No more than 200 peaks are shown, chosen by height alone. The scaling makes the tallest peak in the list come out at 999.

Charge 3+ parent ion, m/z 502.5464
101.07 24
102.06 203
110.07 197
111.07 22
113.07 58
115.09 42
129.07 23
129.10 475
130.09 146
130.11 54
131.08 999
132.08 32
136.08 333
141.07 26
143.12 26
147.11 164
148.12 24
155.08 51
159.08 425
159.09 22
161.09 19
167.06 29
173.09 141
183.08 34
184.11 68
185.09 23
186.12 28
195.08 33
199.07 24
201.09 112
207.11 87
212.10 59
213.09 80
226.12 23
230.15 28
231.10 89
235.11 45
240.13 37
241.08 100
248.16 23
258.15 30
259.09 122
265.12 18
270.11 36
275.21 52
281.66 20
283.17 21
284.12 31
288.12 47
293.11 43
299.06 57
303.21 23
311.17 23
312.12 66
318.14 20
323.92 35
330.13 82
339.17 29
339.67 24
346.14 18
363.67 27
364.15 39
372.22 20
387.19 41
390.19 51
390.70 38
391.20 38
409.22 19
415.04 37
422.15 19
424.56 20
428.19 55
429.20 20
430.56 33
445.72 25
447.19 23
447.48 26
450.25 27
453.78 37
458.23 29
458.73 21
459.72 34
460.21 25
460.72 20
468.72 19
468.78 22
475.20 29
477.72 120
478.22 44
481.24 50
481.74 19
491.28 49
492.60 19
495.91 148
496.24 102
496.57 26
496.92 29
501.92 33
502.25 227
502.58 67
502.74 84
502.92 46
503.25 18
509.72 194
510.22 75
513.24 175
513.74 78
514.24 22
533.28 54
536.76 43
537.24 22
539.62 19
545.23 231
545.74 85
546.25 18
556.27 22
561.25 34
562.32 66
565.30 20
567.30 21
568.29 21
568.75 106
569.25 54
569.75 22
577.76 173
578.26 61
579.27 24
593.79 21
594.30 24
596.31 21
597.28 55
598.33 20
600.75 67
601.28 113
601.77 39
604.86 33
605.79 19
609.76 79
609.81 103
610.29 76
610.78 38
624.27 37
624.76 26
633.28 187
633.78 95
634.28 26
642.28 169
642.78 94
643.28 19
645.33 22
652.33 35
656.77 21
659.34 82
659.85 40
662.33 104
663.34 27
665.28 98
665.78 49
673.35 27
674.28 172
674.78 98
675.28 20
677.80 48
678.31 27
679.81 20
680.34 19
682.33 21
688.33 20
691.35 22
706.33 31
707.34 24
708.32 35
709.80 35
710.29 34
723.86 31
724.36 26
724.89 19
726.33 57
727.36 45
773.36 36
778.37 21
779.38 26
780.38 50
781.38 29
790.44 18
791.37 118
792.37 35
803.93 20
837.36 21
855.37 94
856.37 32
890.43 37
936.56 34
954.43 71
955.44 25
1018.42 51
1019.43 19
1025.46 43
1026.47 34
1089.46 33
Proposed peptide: SAEEAYEEM(+15.99)M(+15.99)RK (prob. 0.99)
Mods: oxidation on M9 and oxidation on M10
Error: -0.0 ppm
Explained intensity: 51%
Species: Homo sapiens
Neutral mass: 1504.617 Da
Order not fixed by the main ion series: none
Annotation: 102.06 imm(E); 129.10 y1-H2O; 130.09 y1-NH3; 130.11 y1-H2O 13C; 131.08 a2; 132.08 a2 13C; 136.08 imm(Y); 141.07 b2-H2O; 147.11 y1; 148.12 y1 13C; 159.08 b2; 270.11 b3-H2O; 288.12 b3; 303.21 y2; 312.12 internal AEE-H2O; 330.13 internal AEE; 346.14 internal EAY-H2O; 363.67 y5++; 364.15 internal EAY; 422.15 internal YEE; 428.19 y6++; 450.25 y3; 477.72 y7-CH4SO++; 478.22 y7-CH4SO++ 13C; 509.72 y7++; 510.22 y7++ 13C; 513.24 y8-CH4SO++; 513.74 y8-CH4SO++ 13C; 514.24 y8-CH4SO++ 13C2; 533.28 y4-CH4SO; 545.23 y8++; 545.74 y8++ 13C; 577.76 y9-CH4SO++; 578.26 y9-CH4SO++ 13C; 579.27 y4-H2O; 597.28 y4; 609.76 y9++; 642.28 y10-CH4SO++; 642.78 y10-CH4SO++ 13C; 643.28 y10-CH4SO++ 13C2; 662.33 y5-CH4SO; 665.28 y10-H2O++; 665.78 y10-H2O++ 13C; 674.28 y10++; 674.78 y10++ 13C; 677.80 y11-CH4SO++; 708.32 y5-H2O; 709.80 y11++; 726.33 y5; 791.37 y6-CH4SO; 792.37 y6-CH4SO 13C; 837.36 y6-H2O; 855.37 y6; 856.37 y6 13C; 954.43 y7-CH4SO; 955.44 y7-CH4SO 13C; 1018.42 y7; 1019.43 y7 13C; 1089.46 y8

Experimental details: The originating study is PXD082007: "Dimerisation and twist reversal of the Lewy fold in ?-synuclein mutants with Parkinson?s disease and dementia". The sample was sourced from Homo sapiens. Conditions of this sample: material: brain; extract: sarkosyl-insoluble fraction; clinical group: Parkinson's disease; method: label-free LC-MS/MS, Q Exactive Plus. The enzyme used for digestion was trypsin. Peptides were fragmented with HCD.